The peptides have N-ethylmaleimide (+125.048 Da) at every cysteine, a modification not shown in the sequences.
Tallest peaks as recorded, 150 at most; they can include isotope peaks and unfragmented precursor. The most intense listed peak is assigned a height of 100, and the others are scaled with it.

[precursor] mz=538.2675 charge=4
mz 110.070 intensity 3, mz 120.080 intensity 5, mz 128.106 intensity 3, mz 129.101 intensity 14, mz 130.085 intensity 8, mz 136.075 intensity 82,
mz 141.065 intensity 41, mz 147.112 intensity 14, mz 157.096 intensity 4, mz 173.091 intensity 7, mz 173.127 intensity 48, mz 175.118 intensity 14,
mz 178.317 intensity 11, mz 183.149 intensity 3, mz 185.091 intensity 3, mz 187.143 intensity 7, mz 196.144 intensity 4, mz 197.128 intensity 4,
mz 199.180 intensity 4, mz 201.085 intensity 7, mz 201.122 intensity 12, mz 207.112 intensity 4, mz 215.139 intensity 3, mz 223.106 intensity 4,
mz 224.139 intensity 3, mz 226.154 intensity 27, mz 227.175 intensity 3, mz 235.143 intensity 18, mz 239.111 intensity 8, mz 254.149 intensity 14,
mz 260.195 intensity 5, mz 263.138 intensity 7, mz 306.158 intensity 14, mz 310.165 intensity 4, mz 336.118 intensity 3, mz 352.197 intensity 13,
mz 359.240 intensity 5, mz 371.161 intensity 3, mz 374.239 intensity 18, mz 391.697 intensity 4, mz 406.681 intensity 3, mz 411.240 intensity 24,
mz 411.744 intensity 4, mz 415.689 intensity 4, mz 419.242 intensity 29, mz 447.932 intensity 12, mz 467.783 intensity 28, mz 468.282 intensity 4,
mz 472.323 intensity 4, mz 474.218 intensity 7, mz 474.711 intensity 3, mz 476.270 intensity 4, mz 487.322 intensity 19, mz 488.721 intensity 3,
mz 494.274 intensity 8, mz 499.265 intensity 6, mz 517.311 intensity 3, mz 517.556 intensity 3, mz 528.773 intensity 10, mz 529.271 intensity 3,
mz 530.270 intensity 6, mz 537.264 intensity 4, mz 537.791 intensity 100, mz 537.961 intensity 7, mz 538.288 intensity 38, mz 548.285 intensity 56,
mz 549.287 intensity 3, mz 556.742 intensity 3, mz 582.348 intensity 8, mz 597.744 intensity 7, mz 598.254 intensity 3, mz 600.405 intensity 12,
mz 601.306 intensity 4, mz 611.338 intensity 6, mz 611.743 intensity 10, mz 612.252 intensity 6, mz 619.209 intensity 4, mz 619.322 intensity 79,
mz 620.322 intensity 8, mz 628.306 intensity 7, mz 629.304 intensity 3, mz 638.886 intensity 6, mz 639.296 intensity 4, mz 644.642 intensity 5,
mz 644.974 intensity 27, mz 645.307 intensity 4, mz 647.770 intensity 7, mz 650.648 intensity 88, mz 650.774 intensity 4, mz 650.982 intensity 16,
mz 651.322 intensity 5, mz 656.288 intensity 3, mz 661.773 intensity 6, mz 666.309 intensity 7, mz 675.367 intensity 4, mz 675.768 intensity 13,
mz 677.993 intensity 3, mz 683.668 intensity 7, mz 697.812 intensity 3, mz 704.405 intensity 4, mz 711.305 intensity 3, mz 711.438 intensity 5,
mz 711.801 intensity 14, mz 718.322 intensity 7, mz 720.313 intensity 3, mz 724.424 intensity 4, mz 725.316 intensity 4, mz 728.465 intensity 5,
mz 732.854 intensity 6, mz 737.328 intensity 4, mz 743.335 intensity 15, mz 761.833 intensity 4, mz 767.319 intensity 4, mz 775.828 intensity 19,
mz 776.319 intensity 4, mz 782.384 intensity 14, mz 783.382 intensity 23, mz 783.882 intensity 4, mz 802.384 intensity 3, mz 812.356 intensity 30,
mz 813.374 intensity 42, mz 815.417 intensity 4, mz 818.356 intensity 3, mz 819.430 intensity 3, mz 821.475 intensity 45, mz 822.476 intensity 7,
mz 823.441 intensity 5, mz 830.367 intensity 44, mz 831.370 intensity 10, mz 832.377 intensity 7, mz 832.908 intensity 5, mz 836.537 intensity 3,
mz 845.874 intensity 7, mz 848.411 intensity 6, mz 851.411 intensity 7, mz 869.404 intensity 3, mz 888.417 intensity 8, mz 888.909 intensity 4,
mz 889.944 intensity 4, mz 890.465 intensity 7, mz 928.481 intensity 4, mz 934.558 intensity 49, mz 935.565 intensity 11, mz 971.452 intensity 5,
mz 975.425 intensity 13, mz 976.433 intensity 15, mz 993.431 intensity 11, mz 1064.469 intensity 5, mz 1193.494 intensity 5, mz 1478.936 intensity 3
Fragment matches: a2+ 173.127 | y14++ 783.382 | y5+ 487.322 | y4+ 374.239 | y1-H2O+ 129.101 | b8-H2O+ 782.384 | y1+ 147.112 | b2+ 201.122 | y6+ 600.405 | y1-NH3+ 130.085 | y13++ 732.854 | y7+ 728.465 | y2+ 260.195 | y15++ 832.908 | y7-NH3+ 711.438 | y16++ 889.944 | y14++ M+1 783.882
Sequence: TVGNNVTNEQQAQQLLGGIK plus a calcium ion in place of two protons (+37.947 Da), site not determined
P(correct): 0.40
Measured neutral mass: 2149.041 Da

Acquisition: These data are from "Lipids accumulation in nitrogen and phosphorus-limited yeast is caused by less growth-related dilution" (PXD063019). Organisms in this study: Yarrowia lipolytica and Rhodotorula toruloides. Sample details: strain: IFO0880; material: cells; method: label-free data-dependent acquisition, Orbitrap Fusion Lumos. Proteolysis was carried out with trypsin. MS2 fragmentation method: HCD.